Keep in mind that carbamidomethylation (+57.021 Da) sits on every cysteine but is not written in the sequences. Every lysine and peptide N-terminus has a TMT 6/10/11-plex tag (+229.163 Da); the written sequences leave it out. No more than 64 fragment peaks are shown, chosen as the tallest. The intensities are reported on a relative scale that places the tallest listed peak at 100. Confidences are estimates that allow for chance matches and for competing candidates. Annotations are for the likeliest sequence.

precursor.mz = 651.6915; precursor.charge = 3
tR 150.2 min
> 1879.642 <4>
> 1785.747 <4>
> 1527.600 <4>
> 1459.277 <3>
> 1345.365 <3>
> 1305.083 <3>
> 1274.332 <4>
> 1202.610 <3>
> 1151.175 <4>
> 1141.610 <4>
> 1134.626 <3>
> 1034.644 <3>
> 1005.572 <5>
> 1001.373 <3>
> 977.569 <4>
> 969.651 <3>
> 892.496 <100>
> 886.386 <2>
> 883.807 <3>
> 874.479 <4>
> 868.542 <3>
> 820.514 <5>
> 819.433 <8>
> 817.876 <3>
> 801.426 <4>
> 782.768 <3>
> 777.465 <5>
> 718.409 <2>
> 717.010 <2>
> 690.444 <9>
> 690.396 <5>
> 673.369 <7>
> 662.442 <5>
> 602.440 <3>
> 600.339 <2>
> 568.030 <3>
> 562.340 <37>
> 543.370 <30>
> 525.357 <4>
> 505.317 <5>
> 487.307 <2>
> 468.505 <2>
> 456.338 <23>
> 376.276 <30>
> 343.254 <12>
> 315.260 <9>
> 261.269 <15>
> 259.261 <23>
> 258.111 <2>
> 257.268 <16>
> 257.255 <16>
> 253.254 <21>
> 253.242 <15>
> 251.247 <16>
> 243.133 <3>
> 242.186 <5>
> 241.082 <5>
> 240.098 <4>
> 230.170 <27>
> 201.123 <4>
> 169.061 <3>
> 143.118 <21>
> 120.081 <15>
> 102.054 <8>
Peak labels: 376.28 y1 +K, 505.32 y2 +E, 562.34 y3 +G, 690.40 y4 +Q, 819.43 y5 +E, 343.25 b1 +L, 456.34 b2 +L, 543.37 b3 +S, 690.44 b4 +F, 777.47 b5 +S, 892.50 b6 +D, 1005.57 b7 +L, 1134.63 b8 +E, 487.31 y2-18, 673.37 y4-17, 801.43 y5-18, 525.36 b3-18, 874.48 b6-18, 315.26 a1, 662.44 a4, 201.12 LS internal, 243.13 LE internal, 102.05 immonium E, 120.08 immonium F, 230.17 tag ion
Proposed peptides:
- LLSFSDLEEQGEK, probability 99%
Precursor mass error: +0.9 ppm
Intensity explained: 60%
Cleavages seen: 12 of 12
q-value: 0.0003
Taxon: Mytilus galloprovincialis
Neutral mass: 1952.053 Da

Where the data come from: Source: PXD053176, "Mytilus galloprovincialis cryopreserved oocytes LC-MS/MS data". Source species: Mytilus galloprovincialis. Recorded for this sample: material: oocytes; multiplexed conditions: seawater control, DMSO 1.5 M, ethylene glycol 1.5 M, each cryoprotectant with flash freezing or monitored slow freezing; fraction: 4. The digesting enzyme was trypsin. Analysis was carried out on LTQ Orbitrap Elite.